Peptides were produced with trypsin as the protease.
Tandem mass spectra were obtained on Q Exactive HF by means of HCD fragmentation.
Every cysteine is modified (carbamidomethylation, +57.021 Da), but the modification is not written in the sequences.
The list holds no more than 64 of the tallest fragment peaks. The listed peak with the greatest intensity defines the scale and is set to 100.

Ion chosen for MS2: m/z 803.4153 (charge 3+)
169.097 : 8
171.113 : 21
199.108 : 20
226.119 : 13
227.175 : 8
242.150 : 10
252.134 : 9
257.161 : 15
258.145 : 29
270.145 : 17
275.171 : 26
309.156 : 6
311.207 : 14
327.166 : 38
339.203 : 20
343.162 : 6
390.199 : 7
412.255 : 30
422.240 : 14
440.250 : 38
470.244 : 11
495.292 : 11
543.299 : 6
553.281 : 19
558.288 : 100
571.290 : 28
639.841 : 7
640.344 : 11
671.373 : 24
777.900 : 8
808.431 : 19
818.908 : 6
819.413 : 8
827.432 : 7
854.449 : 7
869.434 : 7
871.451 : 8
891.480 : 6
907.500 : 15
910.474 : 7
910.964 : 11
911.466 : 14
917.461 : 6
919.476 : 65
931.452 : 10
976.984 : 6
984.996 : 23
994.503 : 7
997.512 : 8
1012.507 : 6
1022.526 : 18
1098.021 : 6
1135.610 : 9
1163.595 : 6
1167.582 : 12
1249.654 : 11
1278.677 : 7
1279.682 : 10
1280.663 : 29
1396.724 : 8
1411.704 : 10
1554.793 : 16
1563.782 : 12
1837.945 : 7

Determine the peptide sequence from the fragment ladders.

Neutral precursor mass: 2407.224 Da, from m/z 803.4153 at charge 3+.

The y series is read from the C-terminus and starts from water plus a proton (19.018):
y2 275.171: +256.153 = possibly K + Q
y3 390.199: +115.028 = D
y5 558.288: +168.089 = possibly A + P
y6 671.373: +113.085 = L/I
y7 808.431: +137.058 = H
y8 907.500: +99.069 = V
y9 1022.526: +115.026 = D
y10 1135.610: +113.084 = L/I
y11 1249.654: +114.044 = N
y12 1396.724: +147.070 = F
y14 1554.793: +158.069 = possibly A + S, or G + T
y ion 1837.945: +283.152 = possibly P + W
Delta mass, final y ion to intact peptide (MH+): 570.29 = an unresolved gap

Reading from the N-terminal end, the b series starts at a proton (1.007):
b2 199.108: +198.101 = possibly P + T
b3 270.145: +71.037 = A
b4 327.166: +57.021 = G
b5 440.250: +113.084 = L/I
b6 571.290: +131.040 = M
b ion 854.449: +283.159 = an unresolved gap
b ion 911.466: +57.017 = G
b ion 1012.507: +101.041 = T

Putting the steps together: {198.101}AGLM{283.159}GTFNLDVHL{168.089}D{256.153}. This is not a full sequence. L stands for leucine or isoleucine, which have the same mass.

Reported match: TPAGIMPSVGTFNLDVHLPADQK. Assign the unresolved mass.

Gap 198.101 -> TP (198.100)
Gap 283.159 -> PSV (283.153)
Gap 168.089 -> PA (168.090)
Gap 256.153 -> QK (256.154)
The peptide's calculated mass is 2407.221 Da.

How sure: 99%
Peak assignments:
int(PA): 169.097
a2+: 171.113
b2+: 199.108
int(PAG): 226.119
a3+: 242.150
b3-H2O+: 252.134
y2-H2O+: 257.161
y2-NH3+: 258.145
b3+: 270.145
y2+: 275.171
b4-H2O+: 309.156
b4+: 327.166
int(PAGI): 339.203
int(NLD): 343.162
y3+: 390.199
a5+: 412.255
b5-H2O+: 422.240
b5+: 440.250
int(PAGIM): 470.244
a6+: 543.299
b6-H2O+: 553.281
y5+: 558.288
b6+: 571.290
y6+: 671.373
y14++: 777.900
y7+: 808.431
y15++: 827.432
b9+: 854.449
b17++: 869.434
y8+: 907.500
y17-H2O++: 910.474
y17-NH3++: 910.964
b10+: 911.466
b18-NH3++: 917.461
y17++: 919.476
y18++: 984.996
b11-H2O+: 994.503
b11+: 1012.507
y9+: 1022.526
y10+: 1135.610
y11+: 1249.654
y12+: 1396.724
y14+: 1554.793
y17+: 1837.945